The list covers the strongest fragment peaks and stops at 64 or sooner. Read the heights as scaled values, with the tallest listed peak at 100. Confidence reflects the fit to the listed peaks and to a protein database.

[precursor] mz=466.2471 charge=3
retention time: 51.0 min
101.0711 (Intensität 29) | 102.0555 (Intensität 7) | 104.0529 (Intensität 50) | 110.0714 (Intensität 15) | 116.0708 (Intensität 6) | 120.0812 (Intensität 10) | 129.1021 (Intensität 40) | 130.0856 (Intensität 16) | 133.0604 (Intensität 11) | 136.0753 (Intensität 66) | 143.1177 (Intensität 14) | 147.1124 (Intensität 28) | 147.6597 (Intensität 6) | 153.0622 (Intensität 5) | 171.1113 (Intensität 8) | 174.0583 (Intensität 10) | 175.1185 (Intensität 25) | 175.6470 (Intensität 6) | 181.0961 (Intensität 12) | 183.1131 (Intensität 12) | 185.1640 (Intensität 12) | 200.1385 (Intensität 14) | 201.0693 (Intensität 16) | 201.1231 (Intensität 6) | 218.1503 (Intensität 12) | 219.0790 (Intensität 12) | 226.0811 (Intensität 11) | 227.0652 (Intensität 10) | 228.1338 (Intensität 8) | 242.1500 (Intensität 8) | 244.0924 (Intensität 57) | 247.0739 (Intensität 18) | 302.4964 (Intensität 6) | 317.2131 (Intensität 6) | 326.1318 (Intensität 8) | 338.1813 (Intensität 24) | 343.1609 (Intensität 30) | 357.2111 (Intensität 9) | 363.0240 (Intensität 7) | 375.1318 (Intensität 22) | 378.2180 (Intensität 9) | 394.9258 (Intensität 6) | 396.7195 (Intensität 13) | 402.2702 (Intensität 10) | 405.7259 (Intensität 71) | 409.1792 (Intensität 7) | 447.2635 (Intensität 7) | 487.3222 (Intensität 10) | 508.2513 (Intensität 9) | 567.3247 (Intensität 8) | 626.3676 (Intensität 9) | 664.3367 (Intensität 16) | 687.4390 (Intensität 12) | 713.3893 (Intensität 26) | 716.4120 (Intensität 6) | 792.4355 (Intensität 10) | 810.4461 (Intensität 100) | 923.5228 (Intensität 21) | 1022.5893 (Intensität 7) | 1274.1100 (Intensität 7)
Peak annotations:
- 101.0711: imm Q
- 104.0529: imm M
- 110.0714: imm H
- 129.1021: y1-H2O+
- 130.0856: y1-NH3+
- 147.1124: y1+
- 200.1385: int. QV-CO
- 219.0790: a2+
- 228.1338: int. QV
- 244.0924: int. DQ
- 247.0739: b2+
- 343.1609: int. DQV
- 375.1318: b3+
- 396.7195: y8-H2O++
- 402.2702: y4+
- 405.7259: y8++
- 409.1792: int. PSSH
- 508.2513: int. PSSHV
- 713.3893: y7+
- 792.4355: y8-H2O+
- 810.4461: y8+
- 923.5228: y9+
- 1022.5893: y10+
Candidate: MDQVLPSSHVGVK
Est. probability: 99%
Close rivals: nothing close
Modifications: none; Chemical formula: C60H101N17O19S; Calculated mass: 1395.7180 Da; Error: +1.0 ppm; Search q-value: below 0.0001; Protein match: Aspartate phosphatase response regulator (BATR1942_07265, A0ABN3ZCC1); Residues: 1-13

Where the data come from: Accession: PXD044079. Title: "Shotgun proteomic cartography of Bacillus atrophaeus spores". Species: Bacillus atrophaeus ATCC 9372. The digest was prepared with trypsin. Recorded on Q Exactive HF.